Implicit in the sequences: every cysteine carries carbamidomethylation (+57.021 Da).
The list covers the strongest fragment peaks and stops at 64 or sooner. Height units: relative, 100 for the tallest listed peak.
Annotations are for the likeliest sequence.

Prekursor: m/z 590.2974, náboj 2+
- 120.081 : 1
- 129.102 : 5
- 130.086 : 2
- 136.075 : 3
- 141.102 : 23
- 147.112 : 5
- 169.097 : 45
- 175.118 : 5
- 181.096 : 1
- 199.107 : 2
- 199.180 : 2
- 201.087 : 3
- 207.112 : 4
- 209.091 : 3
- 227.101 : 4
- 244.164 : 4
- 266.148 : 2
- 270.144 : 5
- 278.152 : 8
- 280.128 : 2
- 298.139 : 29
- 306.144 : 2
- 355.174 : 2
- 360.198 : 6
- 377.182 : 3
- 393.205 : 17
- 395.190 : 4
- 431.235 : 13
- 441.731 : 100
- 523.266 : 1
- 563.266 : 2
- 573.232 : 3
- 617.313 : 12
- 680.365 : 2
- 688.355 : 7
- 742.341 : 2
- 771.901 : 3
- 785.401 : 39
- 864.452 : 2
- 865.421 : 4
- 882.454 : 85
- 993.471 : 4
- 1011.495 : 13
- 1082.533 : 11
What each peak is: 175.118 is y1+ +R | 360.198 is y4+ +GGA | 431.235 is y5+ +A | 617.313 is y6+ +W | 688.355 is y7+ +A | 785.401 is y8+ +P | 393.205 is y8++ | 882.454 is y9+ +P | 441.731 is y9++ | 1011.495 is y10+ +E | 1082.533 is y11+ +A | 169.097 is b2+ +PA | 298.139 is b3+ +E | 395.190 is b4+ +P | 865.421 is y9-NH3+ | 280.128 is b3-H2O+ | 377.182 is b4-H2O+ | 141.102 is a2+ | 270.144 is a3+ | 199.107 is int. EP-CO | 201.087 is int. AE | 209.091 is int. EP-H2O | 227.101 is int. EP | 266.148 is int. PPA | 355.174 is int. PAW | 523.266 is int. PPAWA
Putative IDs: {"PAEPPAWAGGAR": "99%"}
Explained intensity: 89%
Backbone bonds with an ion: 9 of 11
Species: Homo sapiens
Precursor neutral mass: 1178.580 Da
Residues the ladder does not order: G9-A11

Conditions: The sample comes from Homo sapiens. Proteins were proteolysed with trypsin. The experiment used HCD for fragmentation.